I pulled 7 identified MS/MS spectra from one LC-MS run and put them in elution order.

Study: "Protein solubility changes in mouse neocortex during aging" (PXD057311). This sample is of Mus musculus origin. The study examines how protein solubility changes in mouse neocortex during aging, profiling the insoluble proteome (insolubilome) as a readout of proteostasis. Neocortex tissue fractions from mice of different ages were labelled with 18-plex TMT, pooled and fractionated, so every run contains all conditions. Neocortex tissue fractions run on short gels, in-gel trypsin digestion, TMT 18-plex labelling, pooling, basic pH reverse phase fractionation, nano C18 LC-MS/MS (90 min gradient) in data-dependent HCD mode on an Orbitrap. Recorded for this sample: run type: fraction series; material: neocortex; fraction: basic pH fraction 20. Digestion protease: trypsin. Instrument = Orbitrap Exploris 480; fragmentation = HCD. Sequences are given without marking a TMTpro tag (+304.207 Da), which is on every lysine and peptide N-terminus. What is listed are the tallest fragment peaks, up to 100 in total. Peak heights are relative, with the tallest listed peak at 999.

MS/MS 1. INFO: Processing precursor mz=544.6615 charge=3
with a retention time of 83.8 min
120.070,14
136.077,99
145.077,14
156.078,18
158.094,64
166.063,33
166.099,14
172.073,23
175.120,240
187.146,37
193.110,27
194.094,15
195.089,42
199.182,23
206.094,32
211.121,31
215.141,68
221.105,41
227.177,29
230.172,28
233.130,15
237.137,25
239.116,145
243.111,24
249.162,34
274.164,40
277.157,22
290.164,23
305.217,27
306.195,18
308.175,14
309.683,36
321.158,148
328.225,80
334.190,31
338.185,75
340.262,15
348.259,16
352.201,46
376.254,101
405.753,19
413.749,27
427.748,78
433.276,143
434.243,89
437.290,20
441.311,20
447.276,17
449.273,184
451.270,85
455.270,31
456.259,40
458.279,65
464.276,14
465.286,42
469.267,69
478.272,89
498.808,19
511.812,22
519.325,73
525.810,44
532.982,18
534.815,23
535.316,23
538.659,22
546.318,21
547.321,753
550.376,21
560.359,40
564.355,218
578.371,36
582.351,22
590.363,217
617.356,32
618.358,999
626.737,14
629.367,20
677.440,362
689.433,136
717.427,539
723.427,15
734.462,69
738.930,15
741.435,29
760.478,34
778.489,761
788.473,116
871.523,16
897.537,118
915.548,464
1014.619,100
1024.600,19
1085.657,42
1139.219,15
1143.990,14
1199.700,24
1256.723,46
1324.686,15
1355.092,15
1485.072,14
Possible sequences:
  AGNAVHTLLLYR 0.99
Calculated mass: 1630.9480 Da | Intensity explained: 87% | Bonds covered: 11 of 11 | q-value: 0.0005 | From protein: Palmitoyl thioesterase CPT1C (Cpt1c, Q8BGD5) | Observed mass: 1630.963 Da
Assignments: 175.120 is y1 | 338.185 is y2 | 451.270 is y3 | 564.355 is y4 | 677.440 is y5 | 778.489 is y6 | 915.548 is y7 | 458.279 is y7^2 | 1014.619 is y8 | 1085.657 is y9 | 1199.700 is y10 | 1256.723 is y11 | 376.254 is b1 | 433.276 is b2 | 547.321 is b3 | 618.358 is b4 | 717.427 is b5 | 427.748 is b6^2 | 478.272 is b7^2 | 534.815 is b8^2 | 158.094 is y1-17 | 321.158 is y2-17 | 434.243 is y3-17 | 274.164 is y4-17^2 | 760.478 is y6-18 | 897.537 is y7-18 | 449.273 is y7-18^2 | 498.808 is y8-18^2 | 469.267 is b7-18^2 | 525.810 is b8-18^2 | 582.351 is b9-18^2 | 348.259 is a1 | 519.325 is a3 | 590.363 is a4 | 689.433 is a5 | 538.659 is precursor-18^3 | 172.073 is internal GN | 187.146 is internal TL-28 | 199.182 is internal LL-28 | 211.121 is internal HT-28 | 215.141 is internal TL | 221.105 is internal HT-18 | 227.177 is internal LL | 237.137 is internal VH | 239.116 is internal HT | 243.111 is internal GNA | 249.162 is internal LY-28 | 277.157 is internal LY | 308.175 is internal AVH | 328.225 is internal TLL | 334.190 is internal HTL-18 | 340.262 is internal LLL | 352.201 is internal HTL | 441.311 is internal TLLL | 465.286 is internal HTLL | 136.077 is Y immonium | 305.217 is cleaved tag | 535.316 is b8^2 iso1

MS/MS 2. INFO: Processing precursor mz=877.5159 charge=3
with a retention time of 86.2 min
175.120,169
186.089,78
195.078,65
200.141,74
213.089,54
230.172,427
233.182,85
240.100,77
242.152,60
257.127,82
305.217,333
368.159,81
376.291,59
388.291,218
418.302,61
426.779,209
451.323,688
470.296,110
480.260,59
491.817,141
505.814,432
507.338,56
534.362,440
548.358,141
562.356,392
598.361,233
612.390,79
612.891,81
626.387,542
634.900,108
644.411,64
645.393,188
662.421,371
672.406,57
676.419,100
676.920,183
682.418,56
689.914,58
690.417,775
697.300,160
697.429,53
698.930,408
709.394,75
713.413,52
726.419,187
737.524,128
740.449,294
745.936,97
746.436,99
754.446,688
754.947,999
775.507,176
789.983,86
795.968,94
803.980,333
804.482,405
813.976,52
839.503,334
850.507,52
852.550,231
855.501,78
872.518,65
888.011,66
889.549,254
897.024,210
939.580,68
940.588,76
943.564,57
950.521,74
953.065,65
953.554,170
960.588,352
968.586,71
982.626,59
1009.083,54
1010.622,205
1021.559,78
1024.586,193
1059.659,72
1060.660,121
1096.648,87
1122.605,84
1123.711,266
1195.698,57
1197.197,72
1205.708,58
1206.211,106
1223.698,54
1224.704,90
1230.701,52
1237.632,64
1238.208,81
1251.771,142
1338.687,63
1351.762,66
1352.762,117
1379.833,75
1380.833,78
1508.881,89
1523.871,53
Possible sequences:
  KDSAIQQQVANLQM[Oxidation]K 0.99
Calculated mass: 2629.5043 Da | Intensity explained: 64% | Bonds covered: 14 of 14 | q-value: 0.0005 | From protein: Cytoplasmic dynein 1 heavy chain 1 (Dync1h1, Q9JHU4) | Observed mass: 2629.526 Da
Assignments: 451.323 is y1 | 598.361 is y2 | 726.419 is y3 | 839.503 is y4 | 953.554 is y5 | 1024.586 is y6 | 737.524 is b1 | 852.550 is b2 | 426.779 is b2^2 | 939.580 is b3 | 470.296 is b3^2 | 1010.622 is b4 | 505.814 is b4^2 | 1123.711 is b5 | 562.356 is b5^2 | 1251.771 is b6 | 626.387 is b6^2 | 1379.833 is b7 | 690.417 is b7^2 | 754.446 is b8^2 | 803.980 is b9^2 | 953.065 is b12^2 | 534.362 is y2-64 | 662.421 is y3-64 | 709.394 is y3-17 | 775.507 is y4-64 | 889.549 is y5-64 | 960.588 is y6-64 | 1059.659 is y7-64 | 745.936 is b8-17^2 | 888.011 is b11-17^2 | 982.626 is a4 | 186.089 is internal AN | 242.152 is internal IQ | 257.127 is internal QQ | 305.217 is cleaved tag | 746.436 is b8-17^2 iso1 | 754.947 is b8^2 iso1 | 804.482 is b9^2 iso1 | 940.588 is b3 iso1 | 1380.833 is b7 iso1

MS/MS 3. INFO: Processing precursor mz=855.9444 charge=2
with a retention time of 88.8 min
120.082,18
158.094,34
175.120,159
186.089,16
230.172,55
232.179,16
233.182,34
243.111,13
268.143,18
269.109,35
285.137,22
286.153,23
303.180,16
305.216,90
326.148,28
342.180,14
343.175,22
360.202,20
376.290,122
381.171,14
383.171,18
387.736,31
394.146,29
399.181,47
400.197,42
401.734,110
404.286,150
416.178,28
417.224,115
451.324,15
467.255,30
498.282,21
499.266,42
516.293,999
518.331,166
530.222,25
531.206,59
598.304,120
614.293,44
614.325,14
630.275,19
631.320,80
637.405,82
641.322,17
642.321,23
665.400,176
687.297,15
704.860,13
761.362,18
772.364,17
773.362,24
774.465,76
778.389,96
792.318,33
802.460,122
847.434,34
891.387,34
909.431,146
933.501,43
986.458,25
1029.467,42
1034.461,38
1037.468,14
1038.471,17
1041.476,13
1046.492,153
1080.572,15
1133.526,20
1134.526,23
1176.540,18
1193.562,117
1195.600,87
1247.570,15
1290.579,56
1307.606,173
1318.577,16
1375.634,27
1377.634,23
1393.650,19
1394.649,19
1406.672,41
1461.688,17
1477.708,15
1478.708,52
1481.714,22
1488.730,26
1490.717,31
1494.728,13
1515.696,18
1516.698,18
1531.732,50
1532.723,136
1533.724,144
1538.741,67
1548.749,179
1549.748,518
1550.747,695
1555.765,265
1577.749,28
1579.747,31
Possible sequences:
  VNFHMFDVGGQR 0.99
Calculated mass: 1709.8632 Da | Intensity explained: 55% | Bonds covered: 11 of 11 | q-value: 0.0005 | Observed mass: 1709.874 Da
Assignments: 175.120 is y1 | 303.180 is y2 | 360.202 is y3 | 417.224 is y4 | 516.293 is y5 | 631.320 is y6 | 778.389 is y7 | 909.431 is y8 | 1046.492 is y9 | 1193.562 is y10 | 1307.606 is y11 | 404.286 is b1 | 518.331 is b2 | 665.400 is b3 | 802.460 is b4 | 933.501 is b5 | 1080.572 is b6 | 1195.600 is b7 | 598.304 is b7^2 | 704.860 is b10^2 | 158.094 is y1-17 | 286.153 is y2-17 | 343.175 is y3-17 | 400.197 is y4-17 | 499.266 is y5-17 | 614.293 is y6-17 | 761.362 is y7-17 | 1029.467 is y9-17 | 1176.540 is y10-17 | 1290.579 is y11-17 | 376.290 is a1 | 637.405 is a3 | 774.465 is a4 | 847.434 is precursor-17^2 | 186.089 is internal GQ | 243.111 is internal GGQ | 269.109 is internal HM | 285.137 is internal FH | 342.180 is internal VGGQ | 394.146 is internal MFD | 399.181 is internal NFH | 416.178 is internal FHM | 530.222 is internal NFHM | 531.206 is internal HMFD | 120.082 is F immonium | 305.216 is cleaved tag

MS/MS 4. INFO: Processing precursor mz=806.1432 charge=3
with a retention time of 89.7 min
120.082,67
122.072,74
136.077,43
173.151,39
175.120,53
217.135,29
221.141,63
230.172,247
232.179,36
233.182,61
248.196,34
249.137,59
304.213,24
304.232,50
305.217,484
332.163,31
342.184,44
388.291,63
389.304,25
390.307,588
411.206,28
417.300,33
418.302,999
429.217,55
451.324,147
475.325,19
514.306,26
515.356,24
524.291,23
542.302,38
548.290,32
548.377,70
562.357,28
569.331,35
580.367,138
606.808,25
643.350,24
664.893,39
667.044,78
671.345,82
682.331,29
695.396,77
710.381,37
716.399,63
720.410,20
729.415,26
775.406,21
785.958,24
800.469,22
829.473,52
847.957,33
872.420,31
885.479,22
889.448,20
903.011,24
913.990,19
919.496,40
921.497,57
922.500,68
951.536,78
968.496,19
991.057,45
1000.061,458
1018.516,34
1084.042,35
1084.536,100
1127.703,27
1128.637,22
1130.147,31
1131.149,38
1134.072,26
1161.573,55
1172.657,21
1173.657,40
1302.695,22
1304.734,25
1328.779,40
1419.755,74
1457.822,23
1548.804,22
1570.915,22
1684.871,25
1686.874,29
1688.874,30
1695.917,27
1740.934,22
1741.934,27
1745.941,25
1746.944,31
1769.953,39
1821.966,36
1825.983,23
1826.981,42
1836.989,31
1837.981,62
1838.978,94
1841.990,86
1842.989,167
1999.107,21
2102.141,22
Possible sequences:
  IPPFSLESNKDEK 0.99
Calculated mass: 2415.3831 Da | Intensity explained: 56% | Bonds covered: 11 of 12 | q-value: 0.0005 | From protein: Polymerase delta-interacting protein 2 (Poldip2, Q91VA6) | Observed mass: 2415.408 Da
Assignments: 451.324 is y1 | 580.367 is y2 | 695.396 is y3 | 1127.703 is y4 | 1328.779 is y6 | 664.893 is y6^2 | 1457.822 is y7 | 729.415 is y7^2 | 1570.915 is y8 | 785.958 is y8^2 | 829.473 is y9^2 | 903.011 is y10^2 | 951.536 is y11^2 | 1999.107 is y12 | 1000.061 is y12^2 | 667.044 is y12^3 | 418.302 is b1 | 515.356 is b2 | 562.357 is y2-18 | 720.410 is y7-18^2 | 991.057 is y12-18^2 | 390.307 is a1 | 800.469 is precursor-17^3 | 332.163 is internal PFS | 342.184 is internal PPF | 429.217 is internal PPFS | 542.302 is internal PPFSL | 671.345 is internal PPFSLE | 120.082 is F immonium | 305.217 is cleaved tag

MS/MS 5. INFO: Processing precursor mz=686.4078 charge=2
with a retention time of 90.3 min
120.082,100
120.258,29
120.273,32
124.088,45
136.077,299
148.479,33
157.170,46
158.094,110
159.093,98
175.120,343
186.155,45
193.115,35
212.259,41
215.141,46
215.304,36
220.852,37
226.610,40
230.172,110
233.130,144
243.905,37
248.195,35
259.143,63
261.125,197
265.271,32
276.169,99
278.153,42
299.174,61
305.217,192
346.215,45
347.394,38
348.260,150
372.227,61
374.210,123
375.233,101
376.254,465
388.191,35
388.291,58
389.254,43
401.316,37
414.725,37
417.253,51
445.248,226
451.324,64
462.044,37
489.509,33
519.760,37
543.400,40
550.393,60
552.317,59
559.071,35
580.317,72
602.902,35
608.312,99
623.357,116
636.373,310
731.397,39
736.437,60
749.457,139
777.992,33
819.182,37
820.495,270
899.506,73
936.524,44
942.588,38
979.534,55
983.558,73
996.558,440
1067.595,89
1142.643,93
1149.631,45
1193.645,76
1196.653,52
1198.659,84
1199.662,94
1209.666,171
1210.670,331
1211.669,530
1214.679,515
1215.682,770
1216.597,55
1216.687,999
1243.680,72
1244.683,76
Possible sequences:
  APYIAYLTR 0.99
Calculated mass: 1370.7883 Da | Intensity explained: 38% | Bonds covered: 8 of 8 | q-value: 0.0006 | From protein: GTPase-activating protein and VPS9 domain-containing protein 1 (Gapvd1, Q6PAR5) | Observed mass: 1370.801 Da
Assignments: 175.120 is y1 | 276.169 is y2 | 389.254 is y3 | 552.317 is y4 | 623.357 is y5 | 736.437 is y6 | 899.506 is y7 | 996.558 is y8 | 376.254 is b1 | 636.373 is b3 | 749.457 is b4 | 820.495 is b5 | 983.558 is b6 | 158.094 is y1-17 | 259.143 is y2-17 | 372.227 is y3-17 | 979.534 is y8-17 | 348.260 is a1 | 374.210 is internal PYI | 445.248 is internal PYIA | 608.312 is internal PYIAY | 136.077 is Y immonium | 305.217 is cleaved tag

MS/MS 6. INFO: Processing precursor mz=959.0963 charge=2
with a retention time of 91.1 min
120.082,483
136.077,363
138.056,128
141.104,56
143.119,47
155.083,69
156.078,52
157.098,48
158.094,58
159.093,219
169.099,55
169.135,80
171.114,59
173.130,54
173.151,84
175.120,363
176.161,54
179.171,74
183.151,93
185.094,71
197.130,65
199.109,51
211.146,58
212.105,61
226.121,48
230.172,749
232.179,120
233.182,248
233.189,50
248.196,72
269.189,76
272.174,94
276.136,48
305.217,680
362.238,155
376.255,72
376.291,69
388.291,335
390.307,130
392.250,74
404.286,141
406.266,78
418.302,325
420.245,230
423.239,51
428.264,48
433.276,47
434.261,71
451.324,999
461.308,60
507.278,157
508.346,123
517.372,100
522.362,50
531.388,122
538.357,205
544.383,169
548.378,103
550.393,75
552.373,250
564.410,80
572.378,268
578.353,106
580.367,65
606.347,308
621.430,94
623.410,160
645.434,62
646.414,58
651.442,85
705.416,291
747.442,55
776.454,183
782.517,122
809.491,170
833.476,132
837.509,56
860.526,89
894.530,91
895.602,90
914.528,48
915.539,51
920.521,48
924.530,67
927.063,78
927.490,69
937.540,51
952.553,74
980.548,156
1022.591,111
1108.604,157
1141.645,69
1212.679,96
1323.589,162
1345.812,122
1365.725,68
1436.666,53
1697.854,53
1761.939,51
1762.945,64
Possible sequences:
  GPLPLLGQSEAVK 0.99
Calculated mass: 1916.1592 Da | Intensity explained: 22% | Bonds covered: 8 of 12 | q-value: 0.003 | From protein: D-glutamate cyclase, mitochondrial (Dglucy, Q8BH86) | Observed mass: 1916.178 Da
Assignments: 451.324 is y1 | 550.393 is y2 | 621.430 is y3 | 837.509 is y5 | 1022.591 is y7 | 1345.812 is y10 | 362.238 is b1 | 572.378 is b3 | 782.517 is b5 | 895.602 is b6 | 544.383 is a3 | 305.217 is cleaved tag

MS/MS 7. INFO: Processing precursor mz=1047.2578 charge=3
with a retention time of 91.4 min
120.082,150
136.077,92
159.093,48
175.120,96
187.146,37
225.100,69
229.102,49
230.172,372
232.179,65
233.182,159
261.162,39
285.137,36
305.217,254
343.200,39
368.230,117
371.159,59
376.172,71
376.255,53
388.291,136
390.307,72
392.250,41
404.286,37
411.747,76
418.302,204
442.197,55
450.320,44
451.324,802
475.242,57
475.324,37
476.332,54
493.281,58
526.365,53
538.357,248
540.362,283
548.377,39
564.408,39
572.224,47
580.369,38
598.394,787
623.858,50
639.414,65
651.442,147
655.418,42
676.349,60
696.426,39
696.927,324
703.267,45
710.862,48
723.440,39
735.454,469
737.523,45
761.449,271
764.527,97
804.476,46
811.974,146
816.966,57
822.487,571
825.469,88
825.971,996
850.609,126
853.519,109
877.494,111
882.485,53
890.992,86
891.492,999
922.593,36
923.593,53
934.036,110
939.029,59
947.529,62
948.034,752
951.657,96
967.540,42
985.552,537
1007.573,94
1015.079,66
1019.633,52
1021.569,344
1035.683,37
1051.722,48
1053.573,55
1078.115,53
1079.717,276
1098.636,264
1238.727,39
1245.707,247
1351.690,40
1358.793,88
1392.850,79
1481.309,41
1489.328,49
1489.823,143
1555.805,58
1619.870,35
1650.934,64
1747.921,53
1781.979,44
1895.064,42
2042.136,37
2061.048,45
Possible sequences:
  LKTQPTDEEMLFIYSHFK 0.99
Calculated mass: 3138.7245 Da | Intensity explained: 74% | Bonds covered: 16 of 17 | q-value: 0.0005 | From protein: Acyl-CoA-binding protein (Dbi, P31786) | Observed mass: 3138.752 Da
Assignments: 451.324 is y1 | 598.394 is y2 | 735.454 is y3 | 368.230 is y3^2 | 822.487 is y4 | 411.747 is y4^2 | 985.552 is y5 | 493.281 is y5^2 | 1098.636 is y6 | 1245.707 is y7 | 1358.793 is y8 | 1489.823 is y9 | 1747.921 is y11 | 2061.048 is y14 | 418.302 is b1 | 850.609 is b2 | 951.657 is b3 | 476.332 is b3^2 | 1079.717 is b4 | 540.362 is b4^2 | 639.414 is b6^2 | 1392.850 is b7 | 696.927 is b7^2 | 761.449 is b8^2 | 1650.934 is b9 | 825.971 is b9^2 | 1781.979 is b10 | 891.492 is b10^2 | 1895.064 is b11 | 948.034 is b11^2 | 2042.136 is b12 | 1021.569 is b12^2 | 1078.115 is b13^2 | 804.476 is y4-18 | 967.540 is y5-18 | 816.966 is b9-18^2 | 882.485 is b10-18^2 | 939.029 is b11-18^2 | 390.307 is a1 | 1051.722 is a4 | 225.100 is internal SH | 261.162 is internal LF | 285.137 is internal HF | 442.197 is internal QPTD | 572.224 is internal PTDEE | 703.267 is internal PTDEEM | 120.082 is F immonium | 136.077 is Y immonium | 305.217 is cleaved tag